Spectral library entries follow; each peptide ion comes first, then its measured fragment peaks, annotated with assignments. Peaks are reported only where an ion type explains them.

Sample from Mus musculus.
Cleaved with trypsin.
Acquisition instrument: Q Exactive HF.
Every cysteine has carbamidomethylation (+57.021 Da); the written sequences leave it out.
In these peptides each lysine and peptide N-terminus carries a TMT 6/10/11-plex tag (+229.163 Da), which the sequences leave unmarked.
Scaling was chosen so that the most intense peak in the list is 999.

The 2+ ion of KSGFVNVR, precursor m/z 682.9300
112.0876 / 83 <imm. R-NH3>
120.0813 / 44 <imm. F>
158.0928 / 85 <y1-NH3>
175.1193 / 535 <y1>
230.1707 / 999 <cleaved tag>
257.1616 / 44 <y2-NH3>
274.1874 / 95 <y2>
292.1298 / 32 <internal SGF>
371.2043 / 92 <y3-NH3>
388.2321 / 44 <y3>
439.7793 / 266 <b4(2+)>
489.3137 / 195 <b5(2+)>
546.3361 / 523 <b6(2+)>
559.4349 / 78 <a1>
587.4276 / 139 <b1>
595.8705 / 71 <b7(2+)>
634.3683 / 41 <y5>
646.4656 / 36 <a2>
674.4114 / 151 <parent-NH3(2+)>
691.3892 / 93 <y6>
731.4836 / 65 <b3>
778.4232 / 170 <y7>
850.5568 / 144 <a4>
878.5526 / 136 <b4>
949.6308 / 39 <a5>
977.6223 / 78 <b5>
1091.6628 / 183 <b6>
How sure: 99%

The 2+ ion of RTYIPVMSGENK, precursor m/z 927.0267
112.0876 / 19 <imm. R-NH3>
230.1707 / 999 <cleaved tag>
256.0935 / 25 <internal SGE-H2O>
274.1043 / 53 <internal SGE>
328.1699 / 22 <internal PVM>
376.2764 / 278 <y1>
386.2722 / 110 <b1>
459.3249 / 29 <a2>
470.2935 / 107 <b2-NH3>
473.2936 / 34 <y2-NH3>
487.3191 / 20 <b2>
490.3195 / 164 <y2>
589.3299 / 39 <b8(2+)>
619.3616 / 29 <y3>
622.3895 / 56 <a3>
633.3575 / 313 <b3-NH3>
650.3835 / 83 <b3>
676.3845 / 80 <y4>
735.4739 / 165 <a4>
746.4421 / 278 <b4-NH3>
763.4728 / 57 <b4>
843.4955 / 18 <b5-NH3>
894.4576 / 108 <y6>
918.0157 / 48 <parent-H2O(2+)>
918.5143 / 155 <parent-NH3(2+)>
931.5936 / 39 <a6>
942.5635 / 41 <b6-NH3>
959.5922 / 23 <b6>
993.5321 / 31 <y7>
1072.5704 / 26 <y8-H2O>
1073.5812 / 32 <y8-H2O 13C>
1090.5778 / 327 <y8>
1203.6610 / 37 <y9>
1335.7300 / 64 <a10>
1346.6998 / 18 <b10-NH3>
1363.7246 / 58 <b10>
1366.7285 / 25 <y10>
1449.7745 / 27 <y11-H2O>
1467.7733 / 30 <y11>
1477.7739 / 48 <b11>
How sure: 99%